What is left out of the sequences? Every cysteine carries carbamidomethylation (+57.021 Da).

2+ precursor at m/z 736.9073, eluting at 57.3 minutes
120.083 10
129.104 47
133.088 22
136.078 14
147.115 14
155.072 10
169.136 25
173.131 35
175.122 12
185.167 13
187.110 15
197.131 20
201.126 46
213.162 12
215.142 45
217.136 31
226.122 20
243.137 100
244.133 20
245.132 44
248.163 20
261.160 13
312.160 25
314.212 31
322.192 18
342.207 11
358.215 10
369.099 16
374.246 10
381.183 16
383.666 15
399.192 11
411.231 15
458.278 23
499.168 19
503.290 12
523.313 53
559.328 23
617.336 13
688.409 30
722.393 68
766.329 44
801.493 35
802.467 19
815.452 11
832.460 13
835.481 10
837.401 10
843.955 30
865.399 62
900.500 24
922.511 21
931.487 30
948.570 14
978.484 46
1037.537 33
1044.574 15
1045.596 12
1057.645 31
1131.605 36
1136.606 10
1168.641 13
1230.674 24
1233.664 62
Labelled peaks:
m/z 147.115: y1 +K
m/z 261.160: y2 +N
m/z 374.246: y3 +L
m/z 503.290: y4 +E
m/z 931.487: y8
m/z 1044.574: y9 +I
m/z 1131.605: y10 +S
m/z 1230.674: y11 +V
m/z 243.137: b2 +LE
m/z 342.207: b3 +V
m/z 129.104: y1-H2O
m/z 244.133: y2-NH3
m/z 411.231: b4-H2O
m/z 215.142: a2
m/z 314.212: a3
First choice: LEVSIEDALELNK
P(correct): 0.99
Formula: C64H109N15O24
Monoisotopic mass: 1471.7770 Da
Mass error: +15.6 ppm
Backbone bonds with an ion: 8 of 12
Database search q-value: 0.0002
Neutral mass: 1471.800 Da
Order not fixed by the main ion series: L1-E2, E6-L9
Another precursor seems to contribute: HDDMPIGVLPVDSIYTPVSR, charge 3, m/z 737.72; its peaks: y1 175.122, y4 458.278, b4 499.168, y5 559.328, y6 722.393, b7 766.329, y7 835.481, b8 865.399, y8 922.511, b9 978.484, y9 1037.537, y10 1136.606, y11 1233.664

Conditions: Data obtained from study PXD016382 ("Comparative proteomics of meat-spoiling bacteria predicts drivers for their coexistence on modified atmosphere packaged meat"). Sample details: material: bacterial cells; medium: meat simulation medium; time: exponential growth phase. The digestion used trypsin. The spectra come from Q Exactive HF-X, and fragmentation was by HCD.